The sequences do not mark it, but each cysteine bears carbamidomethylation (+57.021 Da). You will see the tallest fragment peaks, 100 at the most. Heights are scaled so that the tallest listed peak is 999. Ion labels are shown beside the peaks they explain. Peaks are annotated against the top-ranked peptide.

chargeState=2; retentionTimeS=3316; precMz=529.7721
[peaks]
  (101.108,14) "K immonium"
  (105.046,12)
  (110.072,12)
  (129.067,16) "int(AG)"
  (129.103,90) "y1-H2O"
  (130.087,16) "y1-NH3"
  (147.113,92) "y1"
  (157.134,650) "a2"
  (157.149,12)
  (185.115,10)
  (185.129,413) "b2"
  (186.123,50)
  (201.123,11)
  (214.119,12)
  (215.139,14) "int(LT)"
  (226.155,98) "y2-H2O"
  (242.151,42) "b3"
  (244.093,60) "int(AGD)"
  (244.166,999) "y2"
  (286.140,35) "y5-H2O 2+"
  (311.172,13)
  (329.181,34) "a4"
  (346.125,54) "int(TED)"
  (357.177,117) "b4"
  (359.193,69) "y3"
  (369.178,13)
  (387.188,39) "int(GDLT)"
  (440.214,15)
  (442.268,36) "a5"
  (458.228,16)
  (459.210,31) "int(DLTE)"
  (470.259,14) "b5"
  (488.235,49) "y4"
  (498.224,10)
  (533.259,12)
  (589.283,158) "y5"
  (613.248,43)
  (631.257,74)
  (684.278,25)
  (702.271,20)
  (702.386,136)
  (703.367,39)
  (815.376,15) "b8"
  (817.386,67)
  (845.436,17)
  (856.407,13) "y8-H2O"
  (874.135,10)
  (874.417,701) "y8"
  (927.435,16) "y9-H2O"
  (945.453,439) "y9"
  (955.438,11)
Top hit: LAGDLTEDPK, 99%
Modified residues: none; Elemental formula: C45H75N11O18; Error: +0.5 ppm; Bonds covered: 9 of 9; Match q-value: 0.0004

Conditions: Cleaved with trypsin. Fragmentation by HCD; spectra measured on Q Exactive.